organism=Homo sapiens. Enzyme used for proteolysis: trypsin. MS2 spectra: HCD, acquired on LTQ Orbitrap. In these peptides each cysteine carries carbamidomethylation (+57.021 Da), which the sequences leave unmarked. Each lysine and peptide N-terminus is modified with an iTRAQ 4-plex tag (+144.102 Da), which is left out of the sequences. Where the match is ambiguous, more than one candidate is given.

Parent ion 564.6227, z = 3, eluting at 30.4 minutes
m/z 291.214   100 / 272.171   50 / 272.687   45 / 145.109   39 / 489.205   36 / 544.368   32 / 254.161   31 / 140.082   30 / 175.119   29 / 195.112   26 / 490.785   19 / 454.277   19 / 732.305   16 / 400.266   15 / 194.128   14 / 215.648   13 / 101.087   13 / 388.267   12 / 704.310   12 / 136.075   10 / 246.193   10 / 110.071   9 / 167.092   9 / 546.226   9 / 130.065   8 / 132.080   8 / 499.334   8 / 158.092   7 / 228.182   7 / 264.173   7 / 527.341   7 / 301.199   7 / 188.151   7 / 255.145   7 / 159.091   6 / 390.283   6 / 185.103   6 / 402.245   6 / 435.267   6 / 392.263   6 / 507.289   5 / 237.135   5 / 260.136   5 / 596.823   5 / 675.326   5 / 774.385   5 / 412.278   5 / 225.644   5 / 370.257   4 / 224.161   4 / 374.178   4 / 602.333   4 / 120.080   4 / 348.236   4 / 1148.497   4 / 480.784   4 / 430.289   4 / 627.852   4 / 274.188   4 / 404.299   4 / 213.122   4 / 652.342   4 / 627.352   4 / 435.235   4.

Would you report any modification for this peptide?
No, nothing to report.

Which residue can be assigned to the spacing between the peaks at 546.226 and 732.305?
Observed 186.079, residue mass 186.079, matched to tryptophan (W).

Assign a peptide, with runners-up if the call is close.
1. DNDGWLTSDPRK [99%]

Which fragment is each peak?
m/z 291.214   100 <y1> / 272.171   50 <?> / 272.687   45 <y3^2+> / 145.109   39 <whole tag> / 489.205   36 <b3> / 544.368   32 <y3> / 254.161   31 <?> / 140.082   30 <?> / 175.119   29 <?> / 195.112   26 <?> / 490.785   19 <?> / 454.277   19 <?> / 732.305   16 <b5> / 400.266   15 <?> / 194.128   14 <?> / 215.648   13 <y2-17^2+> / 101.087   13 <?> / 388.267   12 <?> / 704.310   12 <a5> / 136.075   10 <?> / 246.193   10 <?> / 110.071   9 <?> / 167.092   9 <?> / 546.226   9 <b4> / 130.065   8 <?> / 132.080   8 <?> / 499.334   8 <?> / 158.092   7 <?> / 228.182   7 <?> / 264.173   7 <y3-17^2+> / 527.341   7 <y3-17> / 301.199   7 <?> / 188.151   7 <?> / 255.145   7 <?> / 159.091   6 <Imm-W> / 390.283   6 <?> / 185.103   6 <?> / 402.245   6 <?> / 435.267   6 <?> / 392.263   6 <?> / 507.289   5 <?> / 237.135   5 <?> / 260.136   5 <b1> / 596.823   5 <?> / 675.326   5 <?> / 774.385   5 <?> / 412.278   5 <?> / 225.644   5 <?> / 370.257   4 <?> / 224.161   4 <y2^2+> / 374.178   4 <b2> / 602.333   4 <y9^2+> / 120.080   4 <?> / 348.236   4 <?> / 1148.497   4 <b9> / 480.784   4 <y7^2+> / 430.289   4 <y2-17> / 627.852   4 <?> / 274.188   4 <y1-17> / 404.299   4 <?> / 213.122   4 <?> / 652.342   4 <?> / 627.352   4 <?> / 435.235   4 <?>.

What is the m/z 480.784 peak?
Identity of m/z 480.784: y7^2+ - the last 7 residues (LTSDPRK), charge 2+.

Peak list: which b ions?
b1, b2, b3, b4, b5 and b9.

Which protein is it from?
Fibrinogen beta chain (FGB, P02675), residues 411 to 422.